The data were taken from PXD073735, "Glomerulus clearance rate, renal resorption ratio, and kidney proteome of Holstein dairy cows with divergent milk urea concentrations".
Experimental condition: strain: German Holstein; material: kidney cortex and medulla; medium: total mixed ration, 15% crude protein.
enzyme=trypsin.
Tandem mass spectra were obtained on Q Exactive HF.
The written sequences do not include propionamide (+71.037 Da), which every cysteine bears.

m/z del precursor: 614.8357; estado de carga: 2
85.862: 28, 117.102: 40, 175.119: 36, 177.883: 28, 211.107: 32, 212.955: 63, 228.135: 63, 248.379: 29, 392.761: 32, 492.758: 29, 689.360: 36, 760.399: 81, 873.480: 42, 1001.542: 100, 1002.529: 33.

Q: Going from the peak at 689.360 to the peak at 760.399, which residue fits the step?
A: The peaks are 71.039 apart, matching alanine (A) with residue mass 71.037.

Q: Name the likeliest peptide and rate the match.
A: VQQLAEEQKR
Assignment confidence: 99%
Competing matches: nothing close

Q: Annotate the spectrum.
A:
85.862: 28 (n/a), 117.102: 40 (n/a), 175.119: 36 (y1+), 177.883: 28 (n/a), 211.107: 32 (b2-NH3+), 212.955: 63 (n/a), 228.135: 63 (b2+), 248.379: 29 (n/a), 392.761: 32 (n/a), 492.758: 29 (y8-NH3++), 689.360: 36 (y5+), 760.399: 81 (y6+), 873.480: 42 (y7+), 1001.542: 100 (y8+), 1002.529: 33 (n/a).

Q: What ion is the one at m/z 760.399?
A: The ion at m/z 760.399 is y6+, corresponding to the last 6 residues (AEEQKR), charge 1+.

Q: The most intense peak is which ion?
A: The signal at m/z 1001.542 is annotated y8+: the last 8 residues (QLAEEQKR), charge 1+.

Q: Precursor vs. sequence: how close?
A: By calculation the m/z is 614.8359, which means an error of -0.2 ppm.

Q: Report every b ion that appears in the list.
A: b2.